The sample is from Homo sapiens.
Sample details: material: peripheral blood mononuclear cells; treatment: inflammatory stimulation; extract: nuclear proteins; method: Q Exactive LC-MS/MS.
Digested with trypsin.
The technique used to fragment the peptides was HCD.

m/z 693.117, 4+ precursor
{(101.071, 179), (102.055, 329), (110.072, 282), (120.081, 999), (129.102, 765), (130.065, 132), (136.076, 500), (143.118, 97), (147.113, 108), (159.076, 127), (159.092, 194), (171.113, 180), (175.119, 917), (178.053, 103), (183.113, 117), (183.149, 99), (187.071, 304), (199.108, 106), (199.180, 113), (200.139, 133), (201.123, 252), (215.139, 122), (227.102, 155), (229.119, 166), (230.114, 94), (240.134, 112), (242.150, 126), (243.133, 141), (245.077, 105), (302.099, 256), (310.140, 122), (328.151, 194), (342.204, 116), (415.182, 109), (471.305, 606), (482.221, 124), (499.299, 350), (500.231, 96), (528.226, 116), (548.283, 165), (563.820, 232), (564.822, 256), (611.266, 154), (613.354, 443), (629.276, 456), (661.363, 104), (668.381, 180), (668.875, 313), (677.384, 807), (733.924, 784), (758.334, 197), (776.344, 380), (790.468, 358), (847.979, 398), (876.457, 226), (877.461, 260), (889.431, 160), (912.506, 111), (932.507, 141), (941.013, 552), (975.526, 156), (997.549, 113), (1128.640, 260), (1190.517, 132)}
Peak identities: 175.119 -> y1, 471.305 -> y4, 499.299 -> y8²⁺, 563.820 -> y9²⁺, 613.354 -> y10²⁺, 677.384 -> y11²⁺, 733.924 -> y12²⁺, 790.468 -> y13²⁺, 847.979 -> y14²⁺, 912.506 -> y15²⁺, 941.013 -> y16²⁺, 997.549 -> y17²⁺, 199.108 -> b2, 328.151 -> b3, 500.231 -> b5, 629.276 -> b6, 776.344 -> b7, 889.431 -> b8, 1190.517 -> b11, 668.381 -> y11-H2O²⁺, 668.875 -> y11-NH3²⁺, 932.507 -> y16-NH3²⁺, 310.140 -> b3-H2O, 482.221 -> b5-H2O, 611.266 -> b6-H2O, 758.334 -> b7-H2O, 171.113 -> a2, 159.076 -> internal GE-CO, 187.071 -> internal GE, 200.139 -> internal AK, 201.123 -> internal DL-CO, 215.139 -> internal LE-CO, 227.102 -> internal PE, 229.119 -> internal DL, 242.150 -> internal LQ, 243.133 -> internal LE, 245.077 -> internal ED, 302.099 -> internal GED, 342.204 -> internal DLL, 415.182 -> internal LGED, 528.226 -> internal PETAE, 101.071 -> immonium Q, 102.055 -> immonium E, 120.081 -> immonium F
Match: TPETAEFLGEDLLQVEQRLEPAKR (fairly high, 95%)
Elemental formula: C121H197N33O41; Calculated monoisotopic mass: 2768.4345 Da; Share of listed intensity explained: 75%; Bonds covered: 16 of 23; Protein: SH3 domain-binding protein 1 (SH3BP1, Q9Y3L3); Observed mass: 2768.439 Da; Residues the ladder does not order: T1-P2, T4-A5, Q17-E20, P21-K23